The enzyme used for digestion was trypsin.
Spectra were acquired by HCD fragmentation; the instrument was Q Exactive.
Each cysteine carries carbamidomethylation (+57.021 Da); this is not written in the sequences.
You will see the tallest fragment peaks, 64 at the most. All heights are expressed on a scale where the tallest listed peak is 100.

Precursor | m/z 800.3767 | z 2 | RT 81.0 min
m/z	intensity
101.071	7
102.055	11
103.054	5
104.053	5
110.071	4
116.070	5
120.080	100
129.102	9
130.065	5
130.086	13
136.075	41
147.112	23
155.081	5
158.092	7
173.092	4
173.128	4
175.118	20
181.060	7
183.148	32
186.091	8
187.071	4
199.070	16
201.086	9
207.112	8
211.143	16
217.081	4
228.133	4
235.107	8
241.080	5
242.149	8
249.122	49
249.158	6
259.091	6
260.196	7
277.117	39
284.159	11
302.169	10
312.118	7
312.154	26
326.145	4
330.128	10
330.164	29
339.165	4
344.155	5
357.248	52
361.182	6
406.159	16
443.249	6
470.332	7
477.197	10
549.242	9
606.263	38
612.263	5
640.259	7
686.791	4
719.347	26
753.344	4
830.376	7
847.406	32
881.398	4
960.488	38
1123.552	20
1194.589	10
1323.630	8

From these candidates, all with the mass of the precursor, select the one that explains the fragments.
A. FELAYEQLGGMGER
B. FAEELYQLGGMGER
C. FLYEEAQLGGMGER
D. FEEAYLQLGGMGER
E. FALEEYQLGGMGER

D, i.e. FEEAYLQLGGMGER.

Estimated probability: 99%
Peak assignments: Imm-Q (101.071); Imm-E (102.055); Imm-M (104.053); Imm-F (120.080); Imm-Y (136.075); y1-NH3 (158.092); internal EA-CO (173.092); y1 (175.118); internal GE (187.071); internal EA (201.086); internal AY-CO (207.112); internal LGG (228.133); internal AY (235.107); internal EE-H2O (241.080); internal LQ (242.149); a2 (249.122); internal EE (259.091); b2 (277.117); internal EEA-H2O (312.118); internal EEA (330.128); y3-NH3 (344.155); y3 (361.182); b3 (406.159); b4 (477.197); y5 (549.242); y6 (606.263); a5 (612.263); b5 (640.259); y7 (719.347); b6 (753.344); y8-NH3 (830.376); y8 (847.406); b7 (881.398); y9 (960.488); y10 (1123.552); y11 (1194.589); y12 (1323.630)